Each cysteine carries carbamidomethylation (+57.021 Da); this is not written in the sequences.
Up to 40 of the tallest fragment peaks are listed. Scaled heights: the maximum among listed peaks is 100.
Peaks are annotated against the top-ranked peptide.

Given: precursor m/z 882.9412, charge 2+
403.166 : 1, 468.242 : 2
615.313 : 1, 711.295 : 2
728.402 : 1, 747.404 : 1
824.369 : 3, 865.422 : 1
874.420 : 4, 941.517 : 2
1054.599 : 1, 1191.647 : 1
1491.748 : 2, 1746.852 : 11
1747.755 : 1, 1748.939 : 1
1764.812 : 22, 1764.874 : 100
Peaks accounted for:
  468.242 y4
  615.313 y5
  728.402 y6
  941.517 y8
  1054.599 y9
  1191.647 y10
  1491.748 y13
  403.166 b3
  711.295 b6
  824.369 b7
  874.420 prec-NH3^2+
  1764.874 prec
Top candidate: CLEGNHIVNLFSFSK, probability 90%
Error: +0.8 ppm | Cleavages seen: 8 of 14 | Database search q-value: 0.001 | Precursor neutral mass: 1763.868 Da | Termini: one end was not made by the enzyme | Residues whose order the peaks leave open: C1-L2, G4-N5, V8-N9, S12-K15

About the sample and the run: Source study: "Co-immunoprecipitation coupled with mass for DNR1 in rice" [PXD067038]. The sample analysed here came from Oryza sativa. The sample: strain: Zhonghua 11; genotype: pAct::DNR1-Flag transgenic; treatment: anti-Flag co-immunoprecipitation of DNR1-Flag; extract: anti-Flag immunoprecipitate, gel band. The digest was prepared with trypsin. The mass spectrometer used was autoflex, with CID as the fragmentation method.